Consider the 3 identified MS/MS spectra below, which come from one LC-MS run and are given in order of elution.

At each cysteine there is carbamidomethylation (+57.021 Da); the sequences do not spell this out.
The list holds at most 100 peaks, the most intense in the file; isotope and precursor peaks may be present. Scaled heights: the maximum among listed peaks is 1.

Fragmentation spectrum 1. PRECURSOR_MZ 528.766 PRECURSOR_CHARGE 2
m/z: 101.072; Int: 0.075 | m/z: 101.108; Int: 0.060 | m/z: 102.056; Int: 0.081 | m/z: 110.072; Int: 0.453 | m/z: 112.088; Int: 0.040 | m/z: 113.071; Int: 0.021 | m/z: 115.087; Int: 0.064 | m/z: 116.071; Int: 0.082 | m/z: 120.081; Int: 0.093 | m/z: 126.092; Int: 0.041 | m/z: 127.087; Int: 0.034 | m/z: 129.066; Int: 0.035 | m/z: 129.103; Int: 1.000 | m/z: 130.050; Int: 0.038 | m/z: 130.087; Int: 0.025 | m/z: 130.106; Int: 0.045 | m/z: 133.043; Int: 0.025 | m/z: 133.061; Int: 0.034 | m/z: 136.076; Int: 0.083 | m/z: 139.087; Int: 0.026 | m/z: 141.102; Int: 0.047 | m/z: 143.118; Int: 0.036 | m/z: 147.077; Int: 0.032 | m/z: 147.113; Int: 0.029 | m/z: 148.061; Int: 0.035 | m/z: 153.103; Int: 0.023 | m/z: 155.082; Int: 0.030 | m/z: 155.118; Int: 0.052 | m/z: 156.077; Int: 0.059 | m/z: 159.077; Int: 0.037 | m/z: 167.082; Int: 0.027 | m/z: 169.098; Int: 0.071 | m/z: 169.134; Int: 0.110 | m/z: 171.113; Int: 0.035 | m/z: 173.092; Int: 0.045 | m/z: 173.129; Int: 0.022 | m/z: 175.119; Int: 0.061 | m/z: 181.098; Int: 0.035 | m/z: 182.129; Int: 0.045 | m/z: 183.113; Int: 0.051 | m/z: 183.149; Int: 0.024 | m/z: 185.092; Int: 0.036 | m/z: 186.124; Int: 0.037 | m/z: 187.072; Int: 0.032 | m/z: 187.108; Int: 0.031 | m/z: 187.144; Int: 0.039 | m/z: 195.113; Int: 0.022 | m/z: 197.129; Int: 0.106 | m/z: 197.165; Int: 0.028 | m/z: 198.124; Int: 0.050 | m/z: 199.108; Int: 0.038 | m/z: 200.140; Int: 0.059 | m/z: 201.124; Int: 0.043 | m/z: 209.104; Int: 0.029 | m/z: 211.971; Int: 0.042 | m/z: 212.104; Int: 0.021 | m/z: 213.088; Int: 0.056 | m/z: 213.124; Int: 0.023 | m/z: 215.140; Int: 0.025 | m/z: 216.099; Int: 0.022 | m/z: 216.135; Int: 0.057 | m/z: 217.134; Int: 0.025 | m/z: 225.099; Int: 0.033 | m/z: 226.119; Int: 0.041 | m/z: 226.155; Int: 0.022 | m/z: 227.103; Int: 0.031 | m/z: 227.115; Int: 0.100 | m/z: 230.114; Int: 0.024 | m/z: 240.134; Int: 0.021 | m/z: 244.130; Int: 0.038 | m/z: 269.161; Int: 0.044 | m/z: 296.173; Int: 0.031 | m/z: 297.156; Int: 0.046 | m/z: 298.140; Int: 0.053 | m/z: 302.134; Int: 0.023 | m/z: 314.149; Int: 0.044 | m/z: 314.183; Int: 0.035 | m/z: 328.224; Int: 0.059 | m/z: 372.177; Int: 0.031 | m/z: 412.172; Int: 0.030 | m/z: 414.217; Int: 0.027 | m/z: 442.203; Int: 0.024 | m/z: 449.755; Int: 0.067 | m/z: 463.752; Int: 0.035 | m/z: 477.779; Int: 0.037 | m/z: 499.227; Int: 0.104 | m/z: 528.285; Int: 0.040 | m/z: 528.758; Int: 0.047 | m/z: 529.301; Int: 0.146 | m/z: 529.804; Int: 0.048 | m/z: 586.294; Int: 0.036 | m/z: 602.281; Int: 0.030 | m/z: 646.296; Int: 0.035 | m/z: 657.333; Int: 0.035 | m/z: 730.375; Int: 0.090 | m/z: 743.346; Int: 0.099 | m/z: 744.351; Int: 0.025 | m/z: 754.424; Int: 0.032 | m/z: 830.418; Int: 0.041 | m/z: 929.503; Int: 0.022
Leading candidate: KANPFGGASHA
Match confidence: 99%
Bonds covered: 7 of 10
Observed mass: 1055.517 Da
Residues whose order the peaks leave open: K1-A2, G7-A8, H10-A11
Annotation: 227.115 y(2) +HA, 314.149 y(3) +S, 442.203 y(5) +GA, 499.227 y(6) +G, 646.296 y(7) +F, 743.346 y(8) +P, 372.177 y(8)^2, 200.140 b(2) +KA, 314.183 b(3) +N, 830.418 b(9), 209.104 y(2)-H2O, 182.129 b(2)-H2O, 183.113 b(2)-NH3, 296.173 b(3)-H2O, 297.156 b(3)-NH3, 101.108 a(1), 216.099 internal-GAS, 110.072 imm. H, 120.081 imm. F, 744.351 y(8) M+1

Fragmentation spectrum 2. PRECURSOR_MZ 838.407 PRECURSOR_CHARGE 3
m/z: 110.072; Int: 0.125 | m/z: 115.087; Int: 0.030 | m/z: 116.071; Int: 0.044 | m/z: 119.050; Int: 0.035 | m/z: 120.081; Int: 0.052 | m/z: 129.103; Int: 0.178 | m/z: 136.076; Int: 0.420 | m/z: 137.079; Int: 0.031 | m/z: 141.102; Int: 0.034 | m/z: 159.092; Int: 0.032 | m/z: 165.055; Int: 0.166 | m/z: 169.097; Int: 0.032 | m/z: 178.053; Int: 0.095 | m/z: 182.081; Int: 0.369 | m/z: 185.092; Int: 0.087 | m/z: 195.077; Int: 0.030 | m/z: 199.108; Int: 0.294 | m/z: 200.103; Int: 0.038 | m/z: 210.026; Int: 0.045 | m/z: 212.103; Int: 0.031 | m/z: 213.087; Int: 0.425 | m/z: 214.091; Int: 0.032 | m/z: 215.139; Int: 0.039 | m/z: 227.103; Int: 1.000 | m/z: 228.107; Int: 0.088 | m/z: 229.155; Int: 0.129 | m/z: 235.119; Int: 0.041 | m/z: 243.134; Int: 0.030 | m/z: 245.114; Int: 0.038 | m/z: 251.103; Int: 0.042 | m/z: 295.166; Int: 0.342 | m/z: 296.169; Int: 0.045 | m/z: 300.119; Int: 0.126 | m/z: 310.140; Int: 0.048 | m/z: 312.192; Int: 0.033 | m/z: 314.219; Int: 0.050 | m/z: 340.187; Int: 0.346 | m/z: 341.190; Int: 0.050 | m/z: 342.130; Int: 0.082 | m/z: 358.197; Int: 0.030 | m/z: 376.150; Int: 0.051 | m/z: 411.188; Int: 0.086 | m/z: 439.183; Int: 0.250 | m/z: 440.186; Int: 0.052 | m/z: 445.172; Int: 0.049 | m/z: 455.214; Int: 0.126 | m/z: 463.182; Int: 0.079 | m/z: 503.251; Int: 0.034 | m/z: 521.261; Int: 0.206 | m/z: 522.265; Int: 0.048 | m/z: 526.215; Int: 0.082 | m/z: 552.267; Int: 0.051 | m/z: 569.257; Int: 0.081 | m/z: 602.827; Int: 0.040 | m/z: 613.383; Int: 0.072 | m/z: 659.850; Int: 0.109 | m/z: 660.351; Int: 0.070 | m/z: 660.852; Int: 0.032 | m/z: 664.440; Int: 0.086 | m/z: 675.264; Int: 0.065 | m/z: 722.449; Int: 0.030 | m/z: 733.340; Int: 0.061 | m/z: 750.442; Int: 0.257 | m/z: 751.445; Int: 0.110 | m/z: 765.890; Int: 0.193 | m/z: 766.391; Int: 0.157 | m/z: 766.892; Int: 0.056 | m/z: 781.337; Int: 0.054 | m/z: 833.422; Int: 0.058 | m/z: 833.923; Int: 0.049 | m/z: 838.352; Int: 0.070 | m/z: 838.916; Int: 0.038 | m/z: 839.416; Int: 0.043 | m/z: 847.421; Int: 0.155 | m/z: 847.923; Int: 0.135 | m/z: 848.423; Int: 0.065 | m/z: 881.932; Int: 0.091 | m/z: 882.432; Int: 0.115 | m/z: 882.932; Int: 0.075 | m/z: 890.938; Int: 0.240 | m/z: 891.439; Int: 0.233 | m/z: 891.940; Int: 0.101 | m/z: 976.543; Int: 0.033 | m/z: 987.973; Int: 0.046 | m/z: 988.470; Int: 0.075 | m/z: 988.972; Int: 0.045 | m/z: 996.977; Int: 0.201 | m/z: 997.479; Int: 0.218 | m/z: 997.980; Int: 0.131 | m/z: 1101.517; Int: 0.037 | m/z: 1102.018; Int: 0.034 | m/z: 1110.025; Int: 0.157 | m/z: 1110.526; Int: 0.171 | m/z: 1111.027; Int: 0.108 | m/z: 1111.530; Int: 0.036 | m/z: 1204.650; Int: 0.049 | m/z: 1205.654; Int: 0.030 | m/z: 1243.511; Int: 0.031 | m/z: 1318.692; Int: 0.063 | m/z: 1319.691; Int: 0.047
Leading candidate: KGKWIHPEIDNPDYSPDPELY
Match confidence: 99%
Bonds covered: 12 of 20
Observed mass: 2512.199 Da
Residues whose order the peaks leave open: K1-K3, W4-I5, P7-E8, I9-D10, P12-D13, P16-D17, P18-E19
Annotation: 182.081 y(1) +Y, 295.166 y(2) +L, 521.261 y(4) +PE, 733.340 y(6) +PD, 314.219 b(3) +KGK, 613.383 b(5) +WI, 750.442 b(6) +H, 976.543 b(8) +PE, 1204.650 b(10) +ID, 602.827 b(10)^2, 1318.692 b(11) +N, 659.850 b(11)^2, 765.890 b(13)^2 +PD, 847.421 b(14)^2 +Y, 890.938 b(15)^2 +S, 996.977 b(17)^2 +PD, 1110.025 b(19)^2 +PE, 503.251 y(4)-H2O, 169.097 b(2)-NH3, 881.932 b(15)-H2O^2, 882.432 b(15)-NH3^2, 987.973 b(17)-H2O^2, 988.470 b(17)-NH3^2, 1101.517 b(19)-NH3^2, 722.449 a(6), 185.092 internal-SP, 199.108 internal-PE-CO, 212.103 internal-NP, 213.087 internal-PD, 215.139 internal-EI-CO, 227.103 internal-PE, 235.119 internal-HP, 243.134 internal-EI, 251.103 internal-YS, 300.119 internal-SPD, 310.140 internal-PDP, 340.187 internal-PEI, 342.130 internal-DPE, 376.150 internal-PDY, 439.183 internal-PDPE, 455.214 internal-PEID, 463.182 internal-PDYS, 552.267 internal-PDPEL, 569.257 internal-PEIDN, 675.264 internal-PDYSPD, 110.072 imm. H, 136.076 imm. Y, 159.092 imm. W, 137.079 imm. Y M+1, 214.091 internal-PD M+1, 228.107 internal-PE M+1, 296.169 y(2) M+1, 341.190 internal-PEI M+1, 440.186 internal-PDPE M+1, 522.265 y(4) M+1, 660.351 b(11)^2 M+1, 660.852 b(11)^2 M+2, 751.445 b(6) M+1, 766.391 b(13)^2 M+1, 766.892 b(13)^2 M+2, 847.923 b(14)^2 M+1, 848.423 b(14)^2 M+2, 882.932 b(15)-NH3^2 M+1, 891.439 b(15)^2 M+1, 891.940 b(15)^2 M+2, 988.972 b(17)-NH3^2 M+1, 997.479 b(17)^2 M+1, 997.980 b(17)^2 M+2, 1102.018 b(19)-NH3^2 M+1, 1110.526 b(19)^2 M+1, 1111.027 b(19)^2 M+2, 1111.530 b(19)^2 M+3, 1205.654 b(10) M+1, 1319.691 b(11) M+1

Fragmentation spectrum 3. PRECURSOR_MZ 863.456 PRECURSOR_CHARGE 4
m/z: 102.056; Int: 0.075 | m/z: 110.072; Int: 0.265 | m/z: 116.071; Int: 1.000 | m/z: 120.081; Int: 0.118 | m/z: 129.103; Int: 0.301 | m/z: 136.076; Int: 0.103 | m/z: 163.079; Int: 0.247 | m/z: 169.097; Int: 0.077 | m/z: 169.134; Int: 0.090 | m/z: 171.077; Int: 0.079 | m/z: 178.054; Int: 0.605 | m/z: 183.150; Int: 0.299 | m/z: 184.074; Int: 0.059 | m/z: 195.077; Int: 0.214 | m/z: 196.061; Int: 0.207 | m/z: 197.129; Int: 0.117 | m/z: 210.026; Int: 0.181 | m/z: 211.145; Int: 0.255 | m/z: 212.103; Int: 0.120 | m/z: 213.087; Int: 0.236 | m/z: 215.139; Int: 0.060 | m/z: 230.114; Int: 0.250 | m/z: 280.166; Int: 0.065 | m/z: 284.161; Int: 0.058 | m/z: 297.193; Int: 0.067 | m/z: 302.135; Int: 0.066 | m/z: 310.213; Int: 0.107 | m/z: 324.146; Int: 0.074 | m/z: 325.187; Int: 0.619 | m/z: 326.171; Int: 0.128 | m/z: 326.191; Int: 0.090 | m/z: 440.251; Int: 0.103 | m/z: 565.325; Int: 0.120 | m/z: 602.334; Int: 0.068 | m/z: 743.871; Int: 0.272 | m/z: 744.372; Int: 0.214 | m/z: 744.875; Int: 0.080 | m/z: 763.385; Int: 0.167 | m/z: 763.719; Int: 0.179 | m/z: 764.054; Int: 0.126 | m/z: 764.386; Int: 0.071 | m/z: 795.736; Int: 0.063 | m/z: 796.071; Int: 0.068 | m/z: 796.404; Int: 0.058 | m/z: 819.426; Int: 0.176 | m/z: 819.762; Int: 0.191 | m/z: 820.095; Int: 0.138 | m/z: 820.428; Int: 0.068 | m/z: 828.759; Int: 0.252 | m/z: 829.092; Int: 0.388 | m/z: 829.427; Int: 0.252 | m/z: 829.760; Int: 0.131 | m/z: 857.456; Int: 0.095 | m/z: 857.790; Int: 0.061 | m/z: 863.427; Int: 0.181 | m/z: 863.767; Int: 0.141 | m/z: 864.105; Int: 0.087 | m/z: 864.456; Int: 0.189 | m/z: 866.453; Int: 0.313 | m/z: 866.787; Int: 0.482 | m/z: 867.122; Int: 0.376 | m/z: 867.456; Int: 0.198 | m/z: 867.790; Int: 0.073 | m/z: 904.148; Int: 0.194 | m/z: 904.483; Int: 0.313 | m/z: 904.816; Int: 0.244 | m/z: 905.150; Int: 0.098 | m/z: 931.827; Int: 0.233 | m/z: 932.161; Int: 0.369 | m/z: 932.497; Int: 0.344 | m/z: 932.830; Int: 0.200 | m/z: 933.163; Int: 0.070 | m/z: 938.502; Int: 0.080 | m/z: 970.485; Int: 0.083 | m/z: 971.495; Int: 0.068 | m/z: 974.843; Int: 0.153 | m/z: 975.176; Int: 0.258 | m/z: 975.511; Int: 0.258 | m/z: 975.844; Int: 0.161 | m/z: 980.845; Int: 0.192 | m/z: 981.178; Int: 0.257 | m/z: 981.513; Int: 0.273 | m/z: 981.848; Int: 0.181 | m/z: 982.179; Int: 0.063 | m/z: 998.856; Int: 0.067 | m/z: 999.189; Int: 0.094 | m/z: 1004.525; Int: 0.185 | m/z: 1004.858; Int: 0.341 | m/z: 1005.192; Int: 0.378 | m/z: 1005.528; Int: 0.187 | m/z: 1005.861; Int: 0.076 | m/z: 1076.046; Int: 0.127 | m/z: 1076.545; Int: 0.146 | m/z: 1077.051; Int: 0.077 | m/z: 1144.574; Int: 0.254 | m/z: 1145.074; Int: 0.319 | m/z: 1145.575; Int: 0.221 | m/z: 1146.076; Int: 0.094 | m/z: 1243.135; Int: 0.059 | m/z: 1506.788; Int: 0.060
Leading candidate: KIWHHTFYNELRVAPEEHPVLLTEAPLNP
Match confidence: 99%
Bonds covered: 11 of 28
Observed mass: 3449.795 Da
Residues whose order the peaks leave open: K1-H4, H5-E17, T23-E24, P26-L27
Annotation: 116.071 y(1) +P, 230.114 y(2) +N, 440.251 y(4) +PL, 565.325 b(4), 1076.046 b(17)^2, 1144.574 b(18)^2 +H, 763.385 b(18)^3, 795.736 b(19)^3 +P, 828.759 b(20)^3 +V, 866.453 b(21)^3 +L, 904.148 b(22)^3 +L, 980.845 b(24)^3 +TE, 1004.525 b(25)^3 +A, 212.103 y(2)-H2O, 213.087 y(2)-NH3, 325.187 y(3)-H2O, 326.171 y(3)-NH3, 819.426 y(15)-H2O^2, 169.097 internal-AP, 169.134 internal-PV-CO, 183.150 internal-PL-CO, 197.129 internal-PV, 211.145 internal-PL, 215.139 internal-LT, 302.135 internal-TEA, 310.213 internal-PVL, 324.146 internal-WH, 102.056 imm. E, 110.072 imm. H, 120.081 imm. F, 136.076 imm. Y, 326.191 y(3)-H2O M+1, 763.719 b(18)^3 M+1, 764.054 b(18)^3 M+2, 764.386 b(18)^3 M+3, 796.071 b(19)^3 M+1, 796.404 b(19)^3 M+2, 829.092 b(20)^3 M+1, 829.427 b(20)^3 M+2, 829.760 b(20)^3 M+3, 866.787 b(21)^3 M+1, 867.122 b(21)^3 M+2, 867.456 b(21)^3 M+3, 904.483 b(22)^3 M+1, 904.816 b(22)^3 M+2, 905.150 b(22)^3 M+3, 981.178 b(24)^3 M+1, 981.513 b(24)^3 M+2, 981.848 b(24)^3 M+3, 1004.858 b(25)^3 M+1, 1005.192 b(25)^3 M+2, 1005.528 b(25)^3 M+3, 1076.545 b(17)^2 M+1, 1077.051 b(17)^2 M+2, 1145.074 b(18)^2 M+1, 1145.575 b(18)^2 M+2, 1146.076 b(18)^2 M+3

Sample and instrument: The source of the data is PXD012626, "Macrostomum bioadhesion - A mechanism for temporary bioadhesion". In terms of species, the sample is from Macrostomum lignano. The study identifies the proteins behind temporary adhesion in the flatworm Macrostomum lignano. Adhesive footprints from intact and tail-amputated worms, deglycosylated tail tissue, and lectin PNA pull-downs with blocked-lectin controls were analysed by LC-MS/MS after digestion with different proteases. Experimental condition: strain: DV1; material: tail tissue; extract: deglycosylated. Proteins were digested with Lys-N. The peptide ions were fragmented by HCD; the mass spectrometer was Q Exactive.